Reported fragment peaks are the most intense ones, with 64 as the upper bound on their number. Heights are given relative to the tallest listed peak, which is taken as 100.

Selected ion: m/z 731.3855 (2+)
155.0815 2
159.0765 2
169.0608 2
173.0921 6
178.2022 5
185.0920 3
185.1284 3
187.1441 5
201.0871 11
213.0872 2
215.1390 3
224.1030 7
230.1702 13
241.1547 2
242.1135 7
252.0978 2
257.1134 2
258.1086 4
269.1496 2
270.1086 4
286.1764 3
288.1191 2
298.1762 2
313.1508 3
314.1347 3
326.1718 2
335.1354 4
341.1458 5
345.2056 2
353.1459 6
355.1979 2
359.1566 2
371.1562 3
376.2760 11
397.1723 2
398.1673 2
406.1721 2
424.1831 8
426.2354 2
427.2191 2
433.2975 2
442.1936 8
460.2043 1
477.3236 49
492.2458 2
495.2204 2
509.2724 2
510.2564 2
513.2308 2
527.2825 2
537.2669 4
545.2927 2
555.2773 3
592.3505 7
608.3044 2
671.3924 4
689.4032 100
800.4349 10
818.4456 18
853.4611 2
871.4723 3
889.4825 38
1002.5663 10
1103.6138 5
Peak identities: 376.28 [y1] | 477.32 [y2] | 592.35 [y3] | 689.40 [y4] | 818.45 [y5] | 889.48 [y6] | 1002.57 [y7] | 1103.61 [y8] | 201.09 [b2] | 258.11 [b3] | 359.16 [b4] | 460.20 [b5] | 671.39 [y4-18] | 800.43 [y5-18] | 871.47 [y6-18] | 341.15 [b4-18] | 442.19 [b5-18] | 555.28 [b6-18] | 173.09 [a2] | 159.08 [int GT] | 185.09 [int PD-28] | 185.13 [int IA] | 187.14 [int TI-28] | 213.09 [int PD] | 215.14 [int TI] | 270.11 [int EGT-18] | 286.18 [int TIA] | 288.12 [int EGT] | 314.13 [int PDT] | 230.17 [intact tag]
Match: AEGTTIAEPDTK[+229.1629]
Certainty: 99%
Theoretical neutral mass: 1460.7561 Da
Share of listed intensity explained: 79%
Cleavages seen: 10 of 11
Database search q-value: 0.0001
Protein match: CapZ-interacting protein (Rcsd1, Q3UZA1)
Position in protein: 357-368
Precursor neutral mass: 1460.756 Da

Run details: This one is from Mus musculus. Conditions of this sample: run type: fraction series; material: liver; genotype: Hlcs floxed; time: 24 h fasted; tmt mix: eGFP-injected control and iCre-injected Hlcs liver knockout; fraction: 19. The protease used was trypsin. For these measurements the instrument was Orbitrap Fusion Lumos and fragmentation was done by HCD.